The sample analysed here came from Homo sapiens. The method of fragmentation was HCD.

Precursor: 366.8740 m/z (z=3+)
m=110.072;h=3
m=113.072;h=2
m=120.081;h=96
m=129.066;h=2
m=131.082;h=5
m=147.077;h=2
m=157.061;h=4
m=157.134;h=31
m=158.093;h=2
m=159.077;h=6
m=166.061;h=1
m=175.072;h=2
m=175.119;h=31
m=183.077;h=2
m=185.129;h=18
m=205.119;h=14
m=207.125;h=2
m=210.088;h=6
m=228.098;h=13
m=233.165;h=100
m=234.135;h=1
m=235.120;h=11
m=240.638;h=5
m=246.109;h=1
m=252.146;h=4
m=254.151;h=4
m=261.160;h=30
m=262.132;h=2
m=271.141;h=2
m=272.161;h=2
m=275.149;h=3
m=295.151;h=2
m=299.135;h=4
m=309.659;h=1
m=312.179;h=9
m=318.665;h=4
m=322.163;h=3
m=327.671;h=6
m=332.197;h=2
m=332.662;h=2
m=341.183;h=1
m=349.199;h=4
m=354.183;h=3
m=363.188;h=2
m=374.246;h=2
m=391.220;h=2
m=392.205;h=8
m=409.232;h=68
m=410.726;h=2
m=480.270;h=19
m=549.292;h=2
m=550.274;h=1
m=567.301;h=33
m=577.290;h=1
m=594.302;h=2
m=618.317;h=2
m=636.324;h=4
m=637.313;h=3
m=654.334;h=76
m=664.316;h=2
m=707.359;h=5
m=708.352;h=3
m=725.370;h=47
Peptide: LFLASSAPHR
Probability: 0.99
Molecular formula: C50H79N15O13; Monoisotopic mass: 1097.5982 Da; Mass error: +1.8 ppm; Share of listed intensity explained: 93%; Protein: Fc receptor-like protein 5 (FCRL5, Q96RD9); Protein positions: 968-977; Taxon: Homo sapiens
Marked peaks: 110.072 H immonium; 120.081 F immonium; 131.082 int AS-CO; 147.077 int SS-CO; 157.061 int SS-H2O; 157.134 int LA-CO; 158.093 y1-NH3; 159.077 int AS; 175.072 int SS; 175.119 y1; 185.129 int LA; 205.119 y3(2+); 207.125 int PH-CO; 228.098 int ASS-H2O; 233.165 a2; 235.120 int PH; 240.638 y4(2+); 246.109 int ASS; 254.151 int LAS-H2O; 261.160 b2; 272.161 int LAS; 275.149 y5-H2O(2+); 295.151 y2-NH3; 312.179 y2; 318.665 y6-H2O(2+); 327.671 y6(2+); 332.197 int FLA; 354.183 y7-H2O(2+); 363.188 y7(2+); 374.246 b3; 391.220 y3-H2O; 392.205 y3-NH3; 409.232 y3; 410.726 y8-H2O(2+); 480.270 y4; 549.292 y5-H2O; 550.274 y5-NH3; 567.301 y5; 636.324 y6-H2O; 637.313 y6-NH3; 654.334 y6; 707.359 y7-H2O; 725.370 y7